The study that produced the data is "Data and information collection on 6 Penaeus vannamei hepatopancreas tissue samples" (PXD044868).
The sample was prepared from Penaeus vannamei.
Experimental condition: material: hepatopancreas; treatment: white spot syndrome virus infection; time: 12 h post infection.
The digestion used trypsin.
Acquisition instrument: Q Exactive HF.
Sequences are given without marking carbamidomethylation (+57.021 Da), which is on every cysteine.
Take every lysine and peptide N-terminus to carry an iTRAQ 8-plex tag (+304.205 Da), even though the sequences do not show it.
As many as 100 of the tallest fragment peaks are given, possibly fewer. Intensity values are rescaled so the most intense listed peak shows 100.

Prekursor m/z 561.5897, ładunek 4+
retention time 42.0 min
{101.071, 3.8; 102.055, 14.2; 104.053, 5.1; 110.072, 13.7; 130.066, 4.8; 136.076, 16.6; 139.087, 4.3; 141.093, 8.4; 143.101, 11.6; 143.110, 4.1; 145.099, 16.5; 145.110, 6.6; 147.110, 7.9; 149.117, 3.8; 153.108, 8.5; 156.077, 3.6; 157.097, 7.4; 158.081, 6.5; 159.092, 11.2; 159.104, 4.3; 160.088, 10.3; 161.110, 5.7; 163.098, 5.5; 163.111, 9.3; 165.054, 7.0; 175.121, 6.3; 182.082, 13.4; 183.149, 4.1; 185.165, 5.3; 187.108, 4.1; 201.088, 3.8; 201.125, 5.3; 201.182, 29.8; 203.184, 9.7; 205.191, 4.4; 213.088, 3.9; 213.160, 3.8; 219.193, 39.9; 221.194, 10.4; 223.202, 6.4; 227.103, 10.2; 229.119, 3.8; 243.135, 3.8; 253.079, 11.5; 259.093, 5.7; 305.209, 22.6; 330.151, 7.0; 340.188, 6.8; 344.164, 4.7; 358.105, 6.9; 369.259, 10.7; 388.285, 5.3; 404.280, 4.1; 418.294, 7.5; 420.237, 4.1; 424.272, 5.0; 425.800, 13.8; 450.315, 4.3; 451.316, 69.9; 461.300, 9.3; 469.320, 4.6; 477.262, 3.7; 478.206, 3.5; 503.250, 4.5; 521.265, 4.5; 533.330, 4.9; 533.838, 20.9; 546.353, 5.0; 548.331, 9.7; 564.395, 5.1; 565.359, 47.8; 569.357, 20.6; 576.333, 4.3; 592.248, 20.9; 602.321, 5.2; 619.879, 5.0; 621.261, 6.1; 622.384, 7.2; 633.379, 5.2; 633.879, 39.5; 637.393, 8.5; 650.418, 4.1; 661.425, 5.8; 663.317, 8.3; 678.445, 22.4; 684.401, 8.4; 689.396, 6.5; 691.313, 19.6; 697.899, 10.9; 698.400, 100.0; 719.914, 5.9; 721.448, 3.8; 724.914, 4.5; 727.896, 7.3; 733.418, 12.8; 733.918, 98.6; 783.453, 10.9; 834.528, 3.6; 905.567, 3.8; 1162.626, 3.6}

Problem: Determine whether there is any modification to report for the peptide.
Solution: No modifications to list.

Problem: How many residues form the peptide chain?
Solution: 12 amino acid residues.

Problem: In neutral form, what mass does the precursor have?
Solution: 2242.330 Da; that is (m/z − 1.00728) times 4.

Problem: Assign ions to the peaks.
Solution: 451.316 = y1 +K, 565.359 = y2 +N, 678.445 = y3 +L, 369.259 = b1 2+ +K, 425.800 = b2 2+ +L, 469.320 = b3 2+ +S, 533.838 = b4 2+ +E, 569.357 = b5 2+ +A, 633.879 = b6 2+ +E, 698.400 = b7 2+ +E, 733.918 = b8 2+ +A, 783.453 = b9 2+ +V, 548.331 = y2-NH3, 689.396 = b7-H2O 2+, 724.914 = b8-H2O 2+, 185.165 = int. VL-CO, 201.088 = int. EA, 201.125 = int. LS, 213.160 = int. VL, 259.093 = int. EE, 102.055 = imm E, 305.209 = tag ion

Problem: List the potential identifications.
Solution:
1. KLSEAEEAVLNK, probability 0.99

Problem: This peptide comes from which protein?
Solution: 40S ribosomal protein S8 (C7M84_021832, A0A3R7Q994), residues 128 to 139.